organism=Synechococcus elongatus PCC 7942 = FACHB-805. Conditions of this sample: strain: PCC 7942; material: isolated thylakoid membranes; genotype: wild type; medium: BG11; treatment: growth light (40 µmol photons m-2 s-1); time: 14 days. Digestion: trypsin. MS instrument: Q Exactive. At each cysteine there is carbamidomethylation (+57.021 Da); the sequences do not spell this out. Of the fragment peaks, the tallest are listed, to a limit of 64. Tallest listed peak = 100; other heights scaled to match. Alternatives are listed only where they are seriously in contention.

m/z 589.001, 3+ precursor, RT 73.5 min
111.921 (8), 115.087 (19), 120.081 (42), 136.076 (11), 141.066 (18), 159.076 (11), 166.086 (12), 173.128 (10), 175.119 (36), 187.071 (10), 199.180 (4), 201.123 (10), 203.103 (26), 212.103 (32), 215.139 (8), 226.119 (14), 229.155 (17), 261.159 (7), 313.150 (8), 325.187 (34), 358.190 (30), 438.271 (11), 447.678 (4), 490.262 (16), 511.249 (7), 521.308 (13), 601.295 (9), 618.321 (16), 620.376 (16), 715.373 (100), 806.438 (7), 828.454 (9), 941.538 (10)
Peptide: ADPNLLTVILPQSLDR
Conf.: 99%
Modified residues: none; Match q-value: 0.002; From protein: DNA recombination-mediator protein A (Synpcc7942_0864, Q31PX5); Residues: 82-97; Taxon: Synechococcus elongatus; Residues the ladder does not order: A1-D2, P3-L5, L6-V8, S13-D15
Interpreted peaks:
175.119: y1
490.262: y4
618.321: y5
715.373: y6
358.190: y6++
828.454: y7
941.538: y8
187.071: b2
511.249: b5
601.295: y5-NH3
806.438: b8-H2O
159.076: a2
173.128: int TV-CO
201.123: int TV
212.103: int PN
215.139: int LT
226.119: int PQ
313.150: int PQS
325.187: int PNL
438.271: int PNLL